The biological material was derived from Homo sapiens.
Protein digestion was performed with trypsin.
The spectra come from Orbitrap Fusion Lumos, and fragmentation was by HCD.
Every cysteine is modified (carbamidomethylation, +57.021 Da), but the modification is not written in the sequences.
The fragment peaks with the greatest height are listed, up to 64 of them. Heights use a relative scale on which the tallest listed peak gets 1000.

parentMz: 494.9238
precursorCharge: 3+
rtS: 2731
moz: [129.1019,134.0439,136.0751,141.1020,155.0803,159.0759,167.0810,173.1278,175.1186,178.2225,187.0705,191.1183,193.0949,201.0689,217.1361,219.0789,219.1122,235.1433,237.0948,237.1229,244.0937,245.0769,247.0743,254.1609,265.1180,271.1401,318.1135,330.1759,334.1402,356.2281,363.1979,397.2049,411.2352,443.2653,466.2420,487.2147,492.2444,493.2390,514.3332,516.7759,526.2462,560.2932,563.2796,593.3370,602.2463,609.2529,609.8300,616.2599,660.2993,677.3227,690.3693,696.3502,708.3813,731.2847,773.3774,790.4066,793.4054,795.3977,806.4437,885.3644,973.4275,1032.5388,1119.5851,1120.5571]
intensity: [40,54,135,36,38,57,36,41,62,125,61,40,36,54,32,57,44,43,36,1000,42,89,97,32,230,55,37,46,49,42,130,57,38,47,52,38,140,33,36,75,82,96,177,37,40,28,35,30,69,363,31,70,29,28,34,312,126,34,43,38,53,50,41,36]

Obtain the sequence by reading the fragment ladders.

The precursor appears at m/z 494.9238 with charge 3+; its neutral mass is 1481.750 Da.

y series, C-terminal residue first, counted from water plus a proton (19.018):
y1 175.1186: +156.1008 = R
y3 363.1979: +188.0793 = a gap that may be G + M, or S + T (this step gives no order)
y4 492.2444: +129.0465 = E
y5 563.2796: +71.0352 = A
y6 677.3227: +114.0431 = N
y7 790.4066: +113.0839 = L/I
y(n) 1032.5388: +242.1322 = a gap that may be E + L/I, or K + N (this step gives no order)
y(n) 1119.5851: +87.0463 = S
From the final y ion to the full peptide (MH+): 363.17 = an open gap

Here is the b series, read from the N-terminus and starting from a proton (1.007):
b2 265.1180: +264.1107 = a gap that may be T + Y (this step gives no order)
b(n) 806.4437: +541.3257 = an open gap
b(n) 1120.5571: +314.1134 = an open gap
Between the last b ion and the whole peptide (MH+ - H2O): 344.19 = an open gap

Joining the ladders at b 265.1180 and y 1119.5851: 99.06 = V

The steps fix {264.1107}VS{242.1322}LNAE{188.0793}R, where a mass stands for residues that they leave open. I and L are not distinguished.

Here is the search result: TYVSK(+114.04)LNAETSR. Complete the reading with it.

Gap 264.1107 -> TY (264.111)
Gap 242.1322 -> K(+114.04) (242.138)
Gap 188.0793 -> TS (188.080)
Peptide mass: 1481.747 Da (calculated).

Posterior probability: 99%
Fragment matches: 136.0751 is imm(Y), 175.1186 is y1, 237.1229 is a2, 265.1180 is b2, 330.1759 is int. SK(+114.04), 356.2281 is int. K(+114.04)L, 363.1979 is y3, 443.2653 is int. SK(+114.04)L, 492.2444 is y4, 516.7759 is y8²⁺, 560.2932 is y9²⁺, 563.2796 is y5, 609.8300 is y10²⁺, 660.2993 is y6-NH3, 677.3227 is y6, 773.3774 is y7-NH3, 790.4066 is y7, 806.4437 is b6, 1032.5388 is y8, 1119.5851 is y9, 1120.5571 is b9